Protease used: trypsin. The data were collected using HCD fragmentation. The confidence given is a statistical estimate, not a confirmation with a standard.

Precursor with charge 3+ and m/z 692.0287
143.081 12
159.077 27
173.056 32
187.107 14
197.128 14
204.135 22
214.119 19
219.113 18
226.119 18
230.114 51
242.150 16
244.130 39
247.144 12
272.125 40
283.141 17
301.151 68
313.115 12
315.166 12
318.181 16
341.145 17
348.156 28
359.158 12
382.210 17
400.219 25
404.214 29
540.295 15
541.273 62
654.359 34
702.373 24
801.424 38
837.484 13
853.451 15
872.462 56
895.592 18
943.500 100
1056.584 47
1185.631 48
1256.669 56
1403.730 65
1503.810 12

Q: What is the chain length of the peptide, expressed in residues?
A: Residue count: 21.

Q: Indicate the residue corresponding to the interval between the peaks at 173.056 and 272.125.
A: With a residue mass of 99.068, valine (V) matches the gap of 99.069.

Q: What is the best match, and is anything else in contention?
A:
1) DGVSAAAVFAEIAAFLHAEGK (high)

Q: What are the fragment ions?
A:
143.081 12 AA internal
159.077 27 SA internal
173.056 32 b2
187.107 14 y2-17
197.128 14 ?
204.135 22 y2
214.119 19 AAA internal
219.113 18 FA internal
226.119 18 ?
230.114 51 SAA internal
242.150 16 AAV internal
244.130 39 a3
247.144 12 VF internal
272.125 40 b3
283.141 17 ?
301.151 68 SAAA internal
313.115 12 ?
315.166 12 y3-18
318.181 16 AVF internal
341.145 17 b4-18
348.156 28 FAE internal
359.158 12 b4
382.210 17 ?
400.219 25 ?
404.214 29 y4
540.295 15 ?
541.273 62 y5
654.359 34 y6
702.373 24 y13^2
801.424 38 y7
837.484 13 ?
853.451 15 ?
872.462 56 y8
895.592 18 ?
943.500 100 y9
1056.584 47 y10
1185.631 48 y11
1256.669 56 y12
1403.730 65 y13
1503.810 12 ?

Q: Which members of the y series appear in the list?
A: y2, y4, y5, y6, y7, y8, y9, y10, y11, y12 and y13.

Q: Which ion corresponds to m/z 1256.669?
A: The identity of the m/z 1256.669 peak is y12: the last 12 residues (AEIAAFLHAEGK), charge 1+.